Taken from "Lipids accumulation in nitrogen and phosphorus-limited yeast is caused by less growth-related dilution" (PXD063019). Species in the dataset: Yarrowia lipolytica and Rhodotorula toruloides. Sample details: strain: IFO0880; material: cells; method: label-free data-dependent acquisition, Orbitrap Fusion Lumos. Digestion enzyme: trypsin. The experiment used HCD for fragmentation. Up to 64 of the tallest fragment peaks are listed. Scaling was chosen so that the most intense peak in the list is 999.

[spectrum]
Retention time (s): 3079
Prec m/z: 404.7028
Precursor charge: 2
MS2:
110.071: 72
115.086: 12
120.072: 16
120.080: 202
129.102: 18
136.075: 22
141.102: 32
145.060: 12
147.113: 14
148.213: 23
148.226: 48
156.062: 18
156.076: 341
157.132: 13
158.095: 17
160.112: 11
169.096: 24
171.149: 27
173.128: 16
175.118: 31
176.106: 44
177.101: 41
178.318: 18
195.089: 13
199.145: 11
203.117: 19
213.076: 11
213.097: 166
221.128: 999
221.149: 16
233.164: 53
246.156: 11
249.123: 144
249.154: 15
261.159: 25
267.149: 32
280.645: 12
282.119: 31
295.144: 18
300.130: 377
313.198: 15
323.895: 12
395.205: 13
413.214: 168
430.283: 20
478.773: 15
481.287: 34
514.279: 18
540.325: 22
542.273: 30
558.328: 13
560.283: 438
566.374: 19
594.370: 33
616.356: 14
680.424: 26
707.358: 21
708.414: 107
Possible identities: {"TFFISGH": "secure"}
Modified residues: none
Elemental formula: C39H53N9O10
Calculated monoisotopic mass: 807.3915 Da
Mass error: -0.6 ppm
Share of listed intensity explained: 78%
Cleavages seen: 6 of 6
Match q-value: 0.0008
Termini: one end was not made by the enzyme
Residues the ladder does not order: none
Fragment ions:
mz,ion
221.13,a2+
560.28,y5+
300.13,y3+
156.08,y1+
120.08,immonium F
413.21,y4+
213.10,y2+
249.12,b2+
110.07,immonium H
233.16,int. FI-CO
267.15,int. FF-CO
282.12,y3-H2O+
542.27,y5-H2O+
261.16,int. FI
707.36,y6+
295.14,int. FF
195.09,y2-H2O+
395.21,y4-H2O+
145.06,int. SG
280.65,y5++